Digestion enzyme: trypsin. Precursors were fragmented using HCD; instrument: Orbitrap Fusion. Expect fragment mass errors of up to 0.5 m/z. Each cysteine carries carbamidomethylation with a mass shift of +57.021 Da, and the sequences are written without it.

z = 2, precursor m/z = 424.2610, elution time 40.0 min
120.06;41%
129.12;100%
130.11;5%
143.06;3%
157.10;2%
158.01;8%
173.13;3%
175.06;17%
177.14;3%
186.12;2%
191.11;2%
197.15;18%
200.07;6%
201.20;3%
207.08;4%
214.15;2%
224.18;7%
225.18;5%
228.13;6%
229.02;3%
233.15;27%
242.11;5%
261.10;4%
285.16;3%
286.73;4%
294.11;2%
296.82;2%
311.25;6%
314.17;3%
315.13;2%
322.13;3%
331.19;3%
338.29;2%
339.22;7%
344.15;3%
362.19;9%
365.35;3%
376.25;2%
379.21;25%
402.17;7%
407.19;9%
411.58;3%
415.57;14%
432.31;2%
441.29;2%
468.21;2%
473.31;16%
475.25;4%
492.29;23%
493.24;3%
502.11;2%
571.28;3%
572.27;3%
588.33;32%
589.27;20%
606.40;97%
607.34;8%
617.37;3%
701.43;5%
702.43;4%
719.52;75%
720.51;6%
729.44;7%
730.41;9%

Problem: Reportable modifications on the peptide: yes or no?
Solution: No.

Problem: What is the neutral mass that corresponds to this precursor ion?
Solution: Take the m/z, subtract 1.00728, multiply what remains by 2, and you get 846.507 Da.

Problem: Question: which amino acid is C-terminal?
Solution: Arginine [R].

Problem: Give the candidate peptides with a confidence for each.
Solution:
1. KLNIGFR [0.99]

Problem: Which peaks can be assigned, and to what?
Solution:
606.40 y5
719.52 y6
120.06 imm. F
379.21 y3
492.29 y4
175.06 y1
415.57 precursor-H2O 2+
362.19 y3-NH3
607.34 y5 iso1
158.01 y1-NH3
224.18 b2-H2O
339.22 b3-NH3
720.51 y6 iso1
242.11 b2
475.25 y4-NH3
322.13 y2
493.24 y4 iso1
214.15 a2
157.10 y1-H2O
338.29 b3-H2O

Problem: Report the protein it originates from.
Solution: YceI family protein (N4G62_11365, A0ABU5LRR0, Sphingomonas sanguinis), residues 162 to 168; number of other genes with the same peptide: 4.